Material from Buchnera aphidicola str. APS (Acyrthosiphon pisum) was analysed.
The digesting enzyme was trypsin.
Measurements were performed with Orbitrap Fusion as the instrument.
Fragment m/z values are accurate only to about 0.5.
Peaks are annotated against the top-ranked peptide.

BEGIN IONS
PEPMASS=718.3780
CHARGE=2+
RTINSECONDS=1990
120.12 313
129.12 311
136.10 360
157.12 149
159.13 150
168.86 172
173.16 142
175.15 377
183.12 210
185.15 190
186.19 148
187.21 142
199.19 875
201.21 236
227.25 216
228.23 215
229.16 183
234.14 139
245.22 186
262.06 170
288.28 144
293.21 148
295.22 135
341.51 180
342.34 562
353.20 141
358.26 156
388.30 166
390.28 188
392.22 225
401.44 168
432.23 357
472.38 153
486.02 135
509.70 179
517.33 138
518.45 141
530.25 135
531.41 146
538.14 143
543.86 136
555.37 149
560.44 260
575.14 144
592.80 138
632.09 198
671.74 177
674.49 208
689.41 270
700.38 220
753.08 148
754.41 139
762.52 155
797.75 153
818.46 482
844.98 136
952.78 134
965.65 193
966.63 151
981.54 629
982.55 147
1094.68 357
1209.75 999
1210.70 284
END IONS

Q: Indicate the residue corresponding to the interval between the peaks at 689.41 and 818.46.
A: Here the gap is 129.05, a match for glutamate (E) with its residue mass of 129.04.

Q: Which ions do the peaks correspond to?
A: 175.15 is y1 +R; 432.23 is y4 +GIS; 560.44 is y5 +Q; 689.41 is y6 +E; 818.46 is y7 +E; 981.54 is y8 +Y; 1094.68 is y9 +L; 1209.75 is y10 +D; 227.25 is b2 +II; 342.34 is b3 +D; 157.12 is y1-H2O; 245.22 is y2-NH3; 358.26 is y3-NH3; 199.19 is a2; 136.10 is imm. Y; 982.55 is y8+i; 1210.70 is y10+i

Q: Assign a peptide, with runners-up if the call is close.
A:
1. IIDLYEEQGISR, probability 0.99

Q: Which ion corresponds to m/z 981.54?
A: m/z 981.54 corresponds to y8, i.e. the last 8 residues (YEEQGISR), charge 1+.

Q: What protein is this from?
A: Transaldolase (tal, P57194), residues 114 to 125.